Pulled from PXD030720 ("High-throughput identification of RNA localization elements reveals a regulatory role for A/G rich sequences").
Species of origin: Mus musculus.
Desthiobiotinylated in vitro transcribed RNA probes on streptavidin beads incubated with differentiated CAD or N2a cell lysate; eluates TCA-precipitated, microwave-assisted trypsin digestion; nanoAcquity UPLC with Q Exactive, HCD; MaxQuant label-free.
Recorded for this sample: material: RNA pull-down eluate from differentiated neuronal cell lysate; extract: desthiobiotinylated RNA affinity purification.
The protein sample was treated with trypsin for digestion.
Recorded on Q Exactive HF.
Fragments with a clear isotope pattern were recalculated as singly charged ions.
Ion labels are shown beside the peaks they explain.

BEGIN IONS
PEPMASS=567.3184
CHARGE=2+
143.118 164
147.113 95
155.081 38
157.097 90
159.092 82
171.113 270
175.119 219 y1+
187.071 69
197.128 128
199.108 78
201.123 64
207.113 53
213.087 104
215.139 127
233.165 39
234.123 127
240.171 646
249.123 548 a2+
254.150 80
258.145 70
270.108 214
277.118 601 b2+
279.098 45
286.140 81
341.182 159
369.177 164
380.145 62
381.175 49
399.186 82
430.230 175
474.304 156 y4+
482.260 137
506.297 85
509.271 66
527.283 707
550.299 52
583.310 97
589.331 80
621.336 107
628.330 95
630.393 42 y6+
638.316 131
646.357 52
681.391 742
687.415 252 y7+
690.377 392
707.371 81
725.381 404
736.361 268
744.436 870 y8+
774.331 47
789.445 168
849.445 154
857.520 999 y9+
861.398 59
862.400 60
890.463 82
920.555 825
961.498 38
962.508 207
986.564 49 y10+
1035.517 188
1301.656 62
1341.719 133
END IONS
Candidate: FELGGGVSIVR
Est. probability: 99%
Modifications: none
Cleavages seen: 7 of 10
Protein: Elongator complex protein 3 (Elp3, Q9CZX0)
Protein's organism: Mus musculus
Precursor neutral mass: 1132.622 Da